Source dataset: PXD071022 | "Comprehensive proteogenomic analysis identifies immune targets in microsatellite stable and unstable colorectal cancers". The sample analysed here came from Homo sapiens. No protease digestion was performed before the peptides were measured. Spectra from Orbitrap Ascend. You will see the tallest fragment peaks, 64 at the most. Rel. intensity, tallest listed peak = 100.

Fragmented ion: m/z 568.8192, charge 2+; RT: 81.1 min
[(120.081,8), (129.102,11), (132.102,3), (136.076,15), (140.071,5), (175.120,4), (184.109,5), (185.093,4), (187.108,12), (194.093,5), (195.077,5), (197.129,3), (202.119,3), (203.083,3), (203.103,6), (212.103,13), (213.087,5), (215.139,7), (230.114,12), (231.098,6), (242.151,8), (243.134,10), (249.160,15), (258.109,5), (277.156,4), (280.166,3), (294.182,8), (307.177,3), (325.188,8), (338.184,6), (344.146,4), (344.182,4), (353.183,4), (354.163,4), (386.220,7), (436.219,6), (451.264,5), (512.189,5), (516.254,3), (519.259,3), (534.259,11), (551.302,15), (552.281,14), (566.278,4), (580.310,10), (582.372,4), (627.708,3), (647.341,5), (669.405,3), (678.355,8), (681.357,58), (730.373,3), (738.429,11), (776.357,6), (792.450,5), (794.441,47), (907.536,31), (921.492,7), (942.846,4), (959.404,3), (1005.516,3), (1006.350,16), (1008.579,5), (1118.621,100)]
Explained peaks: 175.12 = y1, 338.18 = y2, 451.26 = y3, 580.31 = y4, 681.36 = y5, 794.44 = y6, 907.54 = y7, 1008.58 = y8, 230.11 = b2, 212.10 = b2-H2O, 213.09 = b2-NH3, 325.19 = b3-H2O, 202.12 = a2, 344.18 = LTE internal, 136.08 = immonium Y
Best hit: QTILTEIYR (prob. 99%)
Precursor error: +0.1 ppm
Bond coverage: 8 of 8
From protein: Ras-related protein Rab-11A (RAB11A, P62491)
Species: Homo sapiens
Observed mass: 1135.624 Da
Stretches of unproven order: none